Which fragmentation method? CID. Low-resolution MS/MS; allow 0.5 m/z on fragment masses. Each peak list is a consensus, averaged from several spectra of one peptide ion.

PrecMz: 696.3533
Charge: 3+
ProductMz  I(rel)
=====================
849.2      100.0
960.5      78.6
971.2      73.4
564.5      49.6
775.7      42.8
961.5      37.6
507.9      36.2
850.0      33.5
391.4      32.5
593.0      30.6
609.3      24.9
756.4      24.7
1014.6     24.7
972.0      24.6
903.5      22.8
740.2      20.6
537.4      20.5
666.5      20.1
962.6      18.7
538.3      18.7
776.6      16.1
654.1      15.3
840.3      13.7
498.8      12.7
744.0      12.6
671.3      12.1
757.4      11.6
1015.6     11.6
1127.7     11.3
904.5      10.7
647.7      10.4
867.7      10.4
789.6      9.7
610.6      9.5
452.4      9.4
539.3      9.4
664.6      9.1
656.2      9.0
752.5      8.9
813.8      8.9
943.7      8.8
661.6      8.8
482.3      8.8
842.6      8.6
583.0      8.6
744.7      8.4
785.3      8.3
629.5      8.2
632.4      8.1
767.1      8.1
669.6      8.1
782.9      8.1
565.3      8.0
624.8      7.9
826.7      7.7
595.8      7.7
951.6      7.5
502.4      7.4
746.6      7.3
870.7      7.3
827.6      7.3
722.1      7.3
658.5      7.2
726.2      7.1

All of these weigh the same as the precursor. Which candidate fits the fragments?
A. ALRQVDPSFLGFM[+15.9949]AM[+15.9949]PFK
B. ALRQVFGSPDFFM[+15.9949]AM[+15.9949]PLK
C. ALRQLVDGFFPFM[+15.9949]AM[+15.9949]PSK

ALRQVDPSFLGFM[+15.9949]AM[+15.9949]PFK, listed as A. Matched fragment ions of the b and y series: 22 for A, 5 for B and 2 for C.

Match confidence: 0.99
Peak identities:
391.4: y3
538.3: y4
609.3: y5
756.4: y6
903.5: y7
960.5: y8
537.4: y9 2+
1014.6: b9
507.9: b9 2+
1127.7: b10
564.5: b10 2+
593.0: b11 2+
740.2: b13 2+
775.7: b14 2+
849.2: b15 2+
971.2: b17 2+
498.8: b9-H2O 2+
752.5: a7
452.4: y7 2+ or b4-NH3
666.5: b12 2+ or b6-NH3
757.4: y6 13C
904.5: y7 13C
961.5: y8 13C
1015.6: b9 13C